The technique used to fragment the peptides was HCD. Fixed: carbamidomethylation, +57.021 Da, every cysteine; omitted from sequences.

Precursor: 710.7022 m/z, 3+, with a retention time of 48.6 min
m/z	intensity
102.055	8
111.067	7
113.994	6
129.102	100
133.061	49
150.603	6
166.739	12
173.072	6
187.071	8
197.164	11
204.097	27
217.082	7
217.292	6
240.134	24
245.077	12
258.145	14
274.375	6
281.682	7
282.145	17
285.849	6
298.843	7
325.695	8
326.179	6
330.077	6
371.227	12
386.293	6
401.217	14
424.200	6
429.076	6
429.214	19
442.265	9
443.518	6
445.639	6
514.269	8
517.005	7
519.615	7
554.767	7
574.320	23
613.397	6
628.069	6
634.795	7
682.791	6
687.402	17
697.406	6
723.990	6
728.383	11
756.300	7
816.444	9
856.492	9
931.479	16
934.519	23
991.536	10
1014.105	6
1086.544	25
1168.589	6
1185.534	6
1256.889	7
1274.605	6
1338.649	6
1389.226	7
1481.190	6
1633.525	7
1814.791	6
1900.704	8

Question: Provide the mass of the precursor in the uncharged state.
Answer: Multiplying (m/z − 1.00728) by 3 gives a neutral mass of 2129.085 Da.

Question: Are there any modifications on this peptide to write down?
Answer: No modification to report.

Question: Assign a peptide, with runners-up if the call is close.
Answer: KIERLDTDDLDEIEKIAN
Confidence: very strong

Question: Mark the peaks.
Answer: imm. E 102.055 | y1 133.061 | y2-17 187.071 | y2 204.097 | b3 371.227 | internal EKIA 442.265 | y9-17^2 514.269 | y5 574.320 | y6 687.402 | y7 816.444 | b7 856.492 | y8 931.479 | b9 1086.544 | y11 1274.605